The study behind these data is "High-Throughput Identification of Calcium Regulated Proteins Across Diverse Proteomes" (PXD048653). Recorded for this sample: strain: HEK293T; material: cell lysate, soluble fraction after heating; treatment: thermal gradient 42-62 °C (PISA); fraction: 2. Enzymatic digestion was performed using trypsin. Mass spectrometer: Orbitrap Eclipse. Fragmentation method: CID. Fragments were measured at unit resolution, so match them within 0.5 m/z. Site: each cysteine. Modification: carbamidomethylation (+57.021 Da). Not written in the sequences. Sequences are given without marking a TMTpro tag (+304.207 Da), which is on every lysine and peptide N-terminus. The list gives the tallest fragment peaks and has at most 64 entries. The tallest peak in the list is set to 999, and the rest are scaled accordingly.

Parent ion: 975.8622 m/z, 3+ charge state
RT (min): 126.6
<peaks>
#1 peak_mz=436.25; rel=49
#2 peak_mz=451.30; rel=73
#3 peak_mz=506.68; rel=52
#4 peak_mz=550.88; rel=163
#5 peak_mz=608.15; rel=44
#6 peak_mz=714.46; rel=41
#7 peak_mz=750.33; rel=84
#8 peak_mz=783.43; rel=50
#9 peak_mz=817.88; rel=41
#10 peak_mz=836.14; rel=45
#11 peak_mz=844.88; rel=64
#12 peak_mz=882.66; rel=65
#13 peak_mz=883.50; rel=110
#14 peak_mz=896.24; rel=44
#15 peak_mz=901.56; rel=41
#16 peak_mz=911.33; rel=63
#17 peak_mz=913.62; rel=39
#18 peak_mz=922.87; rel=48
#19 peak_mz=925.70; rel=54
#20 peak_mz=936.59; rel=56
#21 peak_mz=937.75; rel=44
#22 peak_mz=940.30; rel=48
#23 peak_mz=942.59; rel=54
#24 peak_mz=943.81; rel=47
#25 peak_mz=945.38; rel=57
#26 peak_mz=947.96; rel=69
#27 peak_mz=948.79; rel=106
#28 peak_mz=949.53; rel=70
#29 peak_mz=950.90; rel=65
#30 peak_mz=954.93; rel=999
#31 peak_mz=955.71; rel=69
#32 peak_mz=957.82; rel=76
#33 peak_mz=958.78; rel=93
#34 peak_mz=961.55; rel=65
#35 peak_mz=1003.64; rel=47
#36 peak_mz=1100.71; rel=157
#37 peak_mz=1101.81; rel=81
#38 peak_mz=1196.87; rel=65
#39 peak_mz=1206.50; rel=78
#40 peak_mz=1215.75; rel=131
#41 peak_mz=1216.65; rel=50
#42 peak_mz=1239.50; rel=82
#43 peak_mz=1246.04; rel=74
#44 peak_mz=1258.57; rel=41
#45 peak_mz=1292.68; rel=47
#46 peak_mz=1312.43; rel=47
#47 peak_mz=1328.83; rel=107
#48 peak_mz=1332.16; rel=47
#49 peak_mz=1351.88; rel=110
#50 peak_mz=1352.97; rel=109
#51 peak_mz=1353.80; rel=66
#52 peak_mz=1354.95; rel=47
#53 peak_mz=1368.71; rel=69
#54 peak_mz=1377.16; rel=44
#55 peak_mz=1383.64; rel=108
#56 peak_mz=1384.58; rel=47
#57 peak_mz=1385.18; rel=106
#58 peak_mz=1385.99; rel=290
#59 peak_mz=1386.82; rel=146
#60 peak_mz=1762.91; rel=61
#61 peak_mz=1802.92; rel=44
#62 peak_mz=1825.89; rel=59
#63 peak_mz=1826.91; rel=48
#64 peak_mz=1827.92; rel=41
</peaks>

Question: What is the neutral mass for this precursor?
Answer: It is 2924.565 Da, since (m/z − 1.00728) × 3 gives that value.

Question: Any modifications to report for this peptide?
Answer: Yes, the peptide is modified: oxidation on M4.

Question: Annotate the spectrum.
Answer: 451.30 y1, 883.50 y2, 1100.71 y4, 550.88 y4++, 1215.75 y5, 1328.83 y6, 714.46 y7++, 901.56 y10++, 436.25 b1, 783.43 b4, 1239.50 b8, 750.33 b10++, 1825.89 b13, 913.62 b13++, 1101.81 y4 isotope, 1216.65 y5 isotope, 1826.91 b13 isotope

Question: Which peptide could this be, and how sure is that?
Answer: MVTM[Oxidation]VEIDQMVIDGCKK
Confidence in the match: very strong, 98%
Other contenders: -

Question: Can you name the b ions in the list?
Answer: b1, b4, b8, b10 and b13.